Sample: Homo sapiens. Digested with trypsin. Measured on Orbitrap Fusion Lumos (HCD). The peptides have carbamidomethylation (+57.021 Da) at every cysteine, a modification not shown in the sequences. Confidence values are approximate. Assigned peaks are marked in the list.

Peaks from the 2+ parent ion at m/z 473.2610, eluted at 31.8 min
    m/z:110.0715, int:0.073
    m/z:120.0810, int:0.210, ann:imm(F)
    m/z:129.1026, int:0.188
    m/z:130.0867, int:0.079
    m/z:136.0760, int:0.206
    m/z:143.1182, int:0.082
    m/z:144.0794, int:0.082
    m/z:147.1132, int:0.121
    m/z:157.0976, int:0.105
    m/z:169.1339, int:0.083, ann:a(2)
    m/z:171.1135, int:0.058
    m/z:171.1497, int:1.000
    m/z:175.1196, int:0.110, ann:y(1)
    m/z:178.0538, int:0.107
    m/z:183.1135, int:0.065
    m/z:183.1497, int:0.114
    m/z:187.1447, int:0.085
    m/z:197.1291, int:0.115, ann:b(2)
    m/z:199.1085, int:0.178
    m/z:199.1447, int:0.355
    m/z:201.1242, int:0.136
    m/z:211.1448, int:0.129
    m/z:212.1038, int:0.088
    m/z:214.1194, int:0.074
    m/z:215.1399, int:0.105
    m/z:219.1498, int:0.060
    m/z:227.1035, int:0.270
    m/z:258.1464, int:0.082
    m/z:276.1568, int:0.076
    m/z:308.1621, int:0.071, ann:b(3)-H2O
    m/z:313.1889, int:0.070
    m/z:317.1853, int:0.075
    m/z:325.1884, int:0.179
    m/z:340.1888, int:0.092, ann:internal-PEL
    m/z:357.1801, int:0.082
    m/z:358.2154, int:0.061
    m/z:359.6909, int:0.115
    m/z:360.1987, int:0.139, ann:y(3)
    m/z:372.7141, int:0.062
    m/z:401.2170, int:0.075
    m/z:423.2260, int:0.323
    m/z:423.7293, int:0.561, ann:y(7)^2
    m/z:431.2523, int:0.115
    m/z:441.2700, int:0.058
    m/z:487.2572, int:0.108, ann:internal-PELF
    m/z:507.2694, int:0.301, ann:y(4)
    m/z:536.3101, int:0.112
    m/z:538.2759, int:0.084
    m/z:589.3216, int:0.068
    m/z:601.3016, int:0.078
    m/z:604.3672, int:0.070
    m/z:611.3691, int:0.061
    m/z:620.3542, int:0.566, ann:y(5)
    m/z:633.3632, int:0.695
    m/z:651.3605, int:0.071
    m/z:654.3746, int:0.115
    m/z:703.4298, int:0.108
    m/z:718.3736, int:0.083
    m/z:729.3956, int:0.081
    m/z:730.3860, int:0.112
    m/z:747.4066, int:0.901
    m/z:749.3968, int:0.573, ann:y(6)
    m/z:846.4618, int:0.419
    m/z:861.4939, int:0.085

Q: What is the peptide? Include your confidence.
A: VPELFANR
Confidence: 0.99
Other possibilities: n/a

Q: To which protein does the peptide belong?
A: Regulator of chromosome condensation (RCC1, P18754), residues 207 to 214.